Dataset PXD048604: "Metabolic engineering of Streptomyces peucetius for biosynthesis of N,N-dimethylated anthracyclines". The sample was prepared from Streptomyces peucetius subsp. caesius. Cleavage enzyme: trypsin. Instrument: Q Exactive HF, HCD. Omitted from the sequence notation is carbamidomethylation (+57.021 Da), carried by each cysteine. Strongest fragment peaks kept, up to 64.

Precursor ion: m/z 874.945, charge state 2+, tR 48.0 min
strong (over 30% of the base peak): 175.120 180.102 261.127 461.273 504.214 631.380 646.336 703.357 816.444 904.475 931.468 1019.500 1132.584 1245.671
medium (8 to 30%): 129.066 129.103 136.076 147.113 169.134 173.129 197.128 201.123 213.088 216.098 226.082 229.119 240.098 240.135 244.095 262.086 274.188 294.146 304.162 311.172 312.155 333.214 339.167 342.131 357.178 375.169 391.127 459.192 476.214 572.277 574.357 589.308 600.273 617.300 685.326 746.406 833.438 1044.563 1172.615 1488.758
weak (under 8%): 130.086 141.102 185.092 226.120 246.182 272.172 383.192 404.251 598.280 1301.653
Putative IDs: {"LM[Oxidation]NELLDASN[Deamidated]GLGASVK": "secure"}
Calculated monoisotopic mass: 1747.8662 Da
Matched intensity: 48%
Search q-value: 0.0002
Taxon: Streptomyces peucetius
Measured neutral mass: 1747.875 Da
Stretches of unproven order: L1-M2
What each peak is: y1 (147.113) | y2 (246.182) | y3 (333.214) | y4 (404.251) | y5 (461.273) | y6 (574.357) | y7 (631.380) | y8 (746.406) | y9 (833.438) | y10 (904.475) | y11 (1019.500) | y12 (1132.584) | y13 (1245.671) | y15 (1488.758) | b2 (261.127) | b3 (375.169) | b4 (504.214) | b5 (617.300) | y1-H2O (129.103) | y1-NH3 (130.086) | b2-CH4SO (197.128) | b3-CH4SO (311.172) | b5-NH3 (600.273) | int(GAS) (216.098) | int(NEL-H2O) (339.167) | int(NEL) (357.178) | int(M[Oxidation]NE) (391.127)